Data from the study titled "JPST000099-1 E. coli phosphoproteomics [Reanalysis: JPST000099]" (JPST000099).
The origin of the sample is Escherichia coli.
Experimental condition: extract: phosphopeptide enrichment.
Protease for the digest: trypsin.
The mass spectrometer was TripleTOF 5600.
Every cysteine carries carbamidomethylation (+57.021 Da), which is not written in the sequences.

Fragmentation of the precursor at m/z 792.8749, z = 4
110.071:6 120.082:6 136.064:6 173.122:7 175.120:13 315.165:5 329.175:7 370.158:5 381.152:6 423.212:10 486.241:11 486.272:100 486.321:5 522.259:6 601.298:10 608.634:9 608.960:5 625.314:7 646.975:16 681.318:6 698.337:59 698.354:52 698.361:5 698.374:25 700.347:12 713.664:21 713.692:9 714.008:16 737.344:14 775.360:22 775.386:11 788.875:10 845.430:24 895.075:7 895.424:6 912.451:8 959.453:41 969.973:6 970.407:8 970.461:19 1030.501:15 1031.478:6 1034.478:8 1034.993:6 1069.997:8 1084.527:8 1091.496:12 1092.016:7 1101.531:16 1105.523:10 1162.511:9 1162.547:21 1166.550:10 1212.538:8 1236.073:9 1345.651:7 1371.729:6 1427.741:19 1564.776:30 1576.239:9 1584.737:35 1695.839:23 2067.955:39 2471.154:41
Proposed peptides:
  NQLRDEVDRTVTHMQDEAANFPDPVDR (almost certain)
PTMs: none
Mass error: +0.5 ppm
Cleavages seen: 14 of 26
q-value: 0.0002
Observed mass: 3167.470 Da
Order not fixed by the main ion series: N1-D8, R9-T12, P24-D26
Matched peaks:
m/z 110.071: H immonium
m/z 120.082: F immonium
m/z 175.120: y1
m/z 370.158: internal THM
m/z 423.212: y7++
m/z 486.272: y4
m/z 522.259: b13+++
m/z 601.298: y5
m/z 608.634: b15+++
m/z 646.975: b16+++
m/z 681.318: y6-NH3
m/z 698.354: y6
m/z 713.664: b18+++
m/z 737.344: y13++
m/z 775.360: b20+++
m/z 845.430: y7
m/z 895.075: b23+++
m/z 912.451: b15++
m/z 959.453: y8
m/z 969.973: b16++
m/z 970.461: b8
m/z 1030.501: y9
m/z 1034.478: b17++
m/z 1069.997: b18++
m/z 1084.527: y10-NH3
m/z 1091.496: y19-NH3++
m/z 1101.531: y10
m/z 1105.523: b19++
m/z 1162.547: b20++
m/z 1236.073: b21++
m/z 1427.741: b12
m/z 1564.776: b13
m/z 1584.737: prec++
m/z 1695.839: b14
m/z 2067.955: b17
m/z 2471.154: b21